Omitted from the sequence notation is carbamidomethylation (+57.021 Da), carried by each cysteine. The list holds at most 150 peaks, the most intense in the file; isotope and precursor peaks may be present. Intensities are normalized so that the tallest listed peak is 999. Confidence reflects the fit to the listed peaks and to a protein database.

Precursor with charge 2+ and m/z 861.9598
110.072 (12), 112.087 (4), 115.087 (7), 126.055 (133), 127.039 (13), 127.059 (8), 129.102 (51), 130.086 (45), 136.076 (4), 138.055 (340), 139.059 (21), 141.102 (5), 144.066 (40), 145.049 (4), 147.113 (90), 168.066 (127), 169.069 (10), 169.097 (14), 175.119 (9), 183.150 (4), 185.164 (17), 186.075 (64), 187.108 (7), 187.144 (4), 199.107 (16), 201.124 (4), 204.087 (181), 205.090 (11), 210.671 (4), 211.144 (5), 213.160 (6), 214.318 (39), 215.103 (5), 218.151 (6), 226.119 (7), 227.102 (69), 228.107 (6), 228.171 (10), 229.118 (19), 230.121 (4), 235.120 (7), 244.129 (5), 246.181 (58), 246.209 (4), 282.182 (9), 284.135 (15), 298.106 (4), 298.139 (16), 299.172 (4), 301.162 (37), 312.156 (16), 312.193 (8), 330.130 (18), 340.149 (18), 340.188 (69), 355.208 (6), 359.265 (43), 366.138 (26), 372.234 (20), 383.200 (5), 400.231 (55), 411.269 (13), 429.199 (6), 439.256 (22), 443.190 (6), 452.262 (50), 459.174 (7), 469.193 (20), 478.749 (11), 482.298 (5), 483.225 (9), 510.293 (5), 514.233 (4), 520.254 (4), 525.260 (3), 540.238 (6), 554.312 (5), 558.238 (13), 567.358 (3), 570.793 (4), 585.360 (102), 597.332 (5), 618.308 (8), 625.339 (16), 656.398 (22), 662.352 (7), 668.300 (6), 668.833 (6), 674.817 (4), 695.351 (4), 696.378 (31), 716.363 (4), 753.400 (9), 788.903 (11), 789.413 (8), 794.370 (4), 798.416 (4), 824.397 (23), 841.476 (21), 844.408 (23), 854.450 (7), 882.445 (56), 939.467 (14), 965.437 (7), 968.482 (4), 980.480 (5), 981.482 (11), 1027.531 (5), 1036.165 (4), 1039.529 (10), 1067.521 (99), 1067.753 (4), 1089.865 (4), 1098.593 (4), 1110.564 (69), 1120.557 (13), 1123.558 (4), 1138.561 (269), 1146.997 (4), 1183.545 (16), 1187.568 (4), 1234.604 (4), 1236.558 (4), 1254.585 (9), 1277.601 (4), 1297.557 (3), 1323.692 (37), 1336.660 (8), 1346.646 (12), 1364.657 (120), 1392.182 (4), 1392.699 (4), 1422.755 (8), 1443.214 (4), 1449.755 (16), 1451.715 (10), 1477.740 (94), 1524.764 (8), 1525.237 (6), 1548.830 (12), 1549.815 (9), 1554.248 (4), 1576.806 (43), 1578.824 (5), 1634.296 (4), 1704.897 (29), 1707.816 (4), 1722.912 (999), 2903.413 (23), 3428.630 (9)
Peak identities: precursor at 1722.912; b13 at 1138.561; b15 at 1364.657; y5 at 585.360; b12 at 1067.521; b16 at 1477.740; y1 at 147.113; a13 at 1110.564; internal PEL at 340.188; y2 at 246.181; b10 at 882.445; b4 at 400.231; y1-18 at 129.102; y1-17 at 130.086; y3 at 359.265; b17 at 1576.806; b3 at 301.162; y14 at 1323.692; b8 at 696.378; y6 at 656.398; internal PELV at 439.256; y8 at 841.476; a4 at 372.234; internal APE at 298.139; b7 at 625.339; b3-17 at 284.135; b11 at 939.467; b13-18 at 1120.557; b15-18 at 1346.646; b17^2 at 788.903; a12 at 1039.529; y2-18 at 228.171; b9 at 753.400; a15 at 1336.660; b14^2 at 618.308; y15 at 1422.755; a10 at 854.450; y14^2 at 662.352; internal PGA at 226.119; b4-17 at 383.200; imm(R-17) at 112.087; b12-18^2 at 525.260
Best match: SGRVPGAAGEGQAPELVK (very high)
Chemical formula: C73H123N23O25; Theoretical neutral mass: 1721.9060 Da; Matched intensity: 59%; Backbone bonds with an ion: 13 of 17; Species: Mus musculus; Stretches of unproven order: S1-R3, P5-A7

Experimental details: Origin (species): Mus musculus. Experimental condition: material: testis; genotype: wild type; time: adult; extract: immunoprecipitate. Proteolytic enzyme: trypsin. Spectrometer: Q Exactive. Fragment m/z values are singly charged equivalents where a charge could be assigned, and as recorded otherwise.